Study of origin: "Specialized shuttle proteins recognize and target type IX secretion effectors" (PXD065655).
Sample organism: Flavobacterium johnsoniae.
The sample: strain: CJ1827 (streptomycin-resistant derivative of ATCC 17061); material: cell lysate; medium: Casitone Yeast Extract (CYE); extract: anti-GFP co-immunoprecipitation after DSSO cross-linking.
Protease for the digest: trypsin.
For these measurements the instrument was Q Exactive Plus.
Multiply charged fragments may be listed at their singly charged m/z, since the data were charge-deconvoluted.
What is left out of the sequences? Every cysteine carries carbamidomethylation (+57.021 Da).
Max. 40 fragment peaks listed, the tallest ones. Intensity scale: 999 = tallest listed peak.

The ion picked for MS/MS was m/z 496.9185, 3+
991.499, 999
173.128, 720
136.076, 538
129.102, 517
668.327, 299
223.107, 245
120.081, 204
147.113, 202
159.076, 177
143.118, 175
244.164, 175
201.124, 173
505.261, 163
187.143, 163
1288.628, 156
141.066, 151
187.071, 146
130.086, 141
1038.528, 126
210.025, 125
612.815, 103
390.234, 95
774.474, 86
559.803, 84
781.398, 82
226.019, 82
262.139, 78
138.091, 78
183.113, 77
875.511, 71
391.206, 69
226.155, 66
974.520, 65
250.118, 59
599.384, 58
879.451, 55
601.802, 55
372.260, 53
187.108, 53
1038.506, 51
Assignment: TVSYM[Oxidation]EYQVKPK 0.99
Modified residues: oxidation on M5
Elemental formula: C67H105N15O21S
Explained intensity: 43%
Backbone bonds with an ion: 6 of 11
Species: Flavobacterium johnsoniae
Measured neutral mass: 1487.734 Da
Explained peaks: 147.113 y1 +K, 244.164 y2 +P, 372.260 y3 +K, 599.384 y5 +QV, 1038.528 y8 +M[Oxidation]EY, 1288.628 y10 +SY, 201.124 b2 +TV, 129.102 y1-H2O, 130.086 y1-NH3, 226.155 y2-H2O, 183.113 b2-H2O, 173.128 a2, 136.076 immonium Y